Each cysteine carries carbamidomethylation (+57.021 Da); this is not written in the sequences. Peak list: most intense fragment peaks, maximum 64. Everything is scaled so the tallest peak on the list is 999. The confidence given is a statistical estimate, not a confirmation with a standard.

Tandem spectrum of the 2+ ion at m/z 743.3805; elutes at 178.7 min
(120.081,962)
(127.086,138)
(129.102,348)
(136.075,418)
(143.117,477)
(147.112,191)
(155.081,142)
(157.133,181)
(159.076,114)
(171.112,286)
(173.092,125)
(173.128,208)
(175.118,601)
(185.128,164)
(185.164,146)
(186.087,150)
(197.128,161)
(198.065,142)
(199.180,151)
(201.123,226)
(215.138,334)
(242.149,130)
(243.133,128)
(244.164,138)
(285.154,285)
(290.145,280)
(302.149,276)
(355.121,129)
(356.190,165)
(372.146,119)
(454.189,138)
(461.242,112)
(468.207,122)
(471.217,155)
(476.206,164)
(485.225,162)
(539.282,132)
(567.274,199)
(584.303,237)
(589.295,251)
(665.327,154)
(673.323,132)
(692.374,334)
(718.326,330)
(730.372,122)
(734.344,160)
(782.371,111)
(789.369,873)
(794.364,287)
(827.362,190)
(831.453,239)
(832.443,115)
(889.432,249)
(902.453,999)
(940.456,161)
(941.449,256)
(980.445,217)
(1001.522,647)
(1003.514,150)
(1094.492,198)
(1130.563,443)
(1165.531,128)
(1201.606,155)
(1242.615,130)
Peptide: IGNAEVIAELADDR, probability 99%
Modified residues: none
Chemical formula: C62H104N18O24
Monoisotopic mass: 1484.7471 Da
Error: -0.4 ppm
Explained intensity: 48%
Bond coverage: 11 of 13
Observed mass: 1484.746 Da
Stretches of unproven order: I1-G2, A11-D12
Marked peaks: 143.12 a2; 157.13 internal IA-CO; 171.11 b2; 175.12 y1; 185.13 internal IA; 186.09 internal NA; 215.14 internal EL-CO; 243.13 internal EL; 285.15 b3; 290.15 y2; 356.19 b4; 372.15 internal GNAE; 468.21 b5-NH3; 476.21 y4; 567.27 b6-NH3; 584.30 b6; 589.30 y5; 718.33 y6; 789.37 y7; 902.45 y8; 1001.52 y9; 1130.56 y10; 1201.61 y11

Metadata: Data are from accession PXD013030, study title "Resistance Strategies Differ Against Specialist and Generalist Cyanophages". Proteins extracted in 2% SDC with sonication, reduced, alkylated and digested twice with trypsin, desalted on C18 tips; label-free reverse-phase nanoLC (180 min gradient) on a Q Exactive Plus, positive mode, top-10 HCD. Recorded for this sample: organism: Synechococcus; treatment: cyanophage infection. Digested with trypsin. Precursor fragmentation: HCD.